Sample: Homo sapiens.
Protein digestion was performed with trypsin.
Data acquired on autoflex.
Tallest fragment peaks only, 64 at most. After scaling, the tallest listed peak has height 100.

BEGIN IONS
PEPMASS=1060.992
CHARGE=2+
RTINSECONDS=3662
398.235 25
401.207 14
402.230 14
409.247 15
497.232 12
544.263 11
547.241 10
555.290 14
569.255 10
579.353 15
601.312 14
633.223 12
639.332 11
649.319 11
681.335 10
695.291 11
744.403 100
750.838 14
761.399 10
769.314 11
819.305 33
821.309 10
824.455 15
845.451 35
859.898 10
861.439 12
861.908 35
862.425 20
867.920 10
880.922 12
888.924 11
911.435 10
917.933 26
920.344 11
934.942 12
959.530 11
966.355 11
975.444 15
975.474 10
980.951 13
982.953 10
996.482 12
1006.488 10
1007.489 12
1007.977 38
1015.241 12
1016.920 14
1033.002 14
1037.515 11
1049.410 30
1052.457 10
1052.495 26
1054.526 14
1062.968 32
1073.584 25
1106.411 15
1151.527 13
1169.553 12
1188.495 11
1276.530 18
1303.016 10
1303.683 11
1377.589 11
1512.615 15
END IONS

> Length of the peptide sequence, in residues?
The peptide is 19 residues long.

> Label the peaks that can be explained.
401.207 y3 +EPR
744.403 y6 +PVF
845.451 y7 +T
601.312 y11 2+
917.933 y16 2+
633.223 b6
819.305 b7 +W
920.344 b8 +T
1049.410 b9 +E
1106.411 b10 +G
1276.530 b12 +GI
1377.589 b13 +T
1052.457 p-NH3 2+

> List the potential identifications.
TGQGC(cam)EWTEGGITPVFEPR (very strong)